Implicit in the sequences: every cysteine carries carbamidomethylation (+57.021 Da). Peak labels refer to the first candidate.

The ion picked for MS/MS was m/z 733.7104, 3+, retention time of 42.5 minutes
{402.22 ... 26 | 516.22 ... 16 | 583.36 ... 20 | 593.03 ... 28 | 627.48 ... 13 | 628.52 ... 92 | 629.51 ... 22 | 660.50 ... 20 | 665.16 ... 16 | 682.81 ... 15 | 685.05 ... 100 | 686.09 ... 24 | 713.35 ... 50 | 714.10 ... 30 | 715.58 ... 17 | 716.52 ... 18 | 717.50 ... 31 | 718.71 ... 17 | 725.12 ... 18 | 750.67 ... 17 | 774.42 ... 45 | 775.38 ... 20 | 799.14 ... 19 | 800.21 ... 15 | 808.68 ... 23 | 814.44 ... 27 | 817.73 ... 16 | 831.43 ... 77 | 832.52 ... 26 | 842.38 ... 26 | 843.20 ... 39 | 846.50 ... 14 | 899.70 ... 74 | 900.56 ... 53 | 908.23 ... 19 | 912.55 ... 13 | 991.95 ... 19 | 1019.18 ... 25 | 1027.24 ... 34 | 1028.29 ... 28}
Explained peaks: 402.22 y4; 516.22 y5; 717.50 y7; 774.42 y8; 831.43 y9; 817.73 y17++; 593.03 b10++; 628.52 b11++; 713.35 b13++; 799.14 b15++; 842.38 b16++; 899.70 b17++; 991.95 b19++; 1027.24 b20++; 814.44 y9-NH3; 685.05 b12++ or y20+++; 775.38 y8 isotope; 832.52 y9 isotope
Putative peptide: M[Oxidation]RYVASYLLAALGGNSNPSAK
Est. probability: 0.99
Alternatives: n/a
Modified residues: oxidation on M1
Molecular formula: C96H155N27O30S
Calculated monoisotopic mass: 2198.1154 Da
Error: -2.7 ppm
Explained intensity: 60%
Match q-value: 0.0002
Observed mass: 2198.109 Da
Order taken from the database: M1-V4, A5-A10, P18-S19

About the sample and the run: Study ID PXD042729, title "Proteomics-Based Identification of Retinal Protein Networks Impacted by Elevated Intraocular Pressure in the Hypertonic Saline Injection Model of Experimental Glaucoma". The sample was taken from Rattus norvegicus. Recorded for this sample: strain: Brown Norway; material: retina; health: ocular hypertension; treatment: hypertonic saline episcleral vein injection; time: 3 weeks after ocular hypertension. Protease used: trypsin. For these measurements the instrument was LTQ Orbitrap Velos. Expect fragment mass errors of up to 0.5 m/z.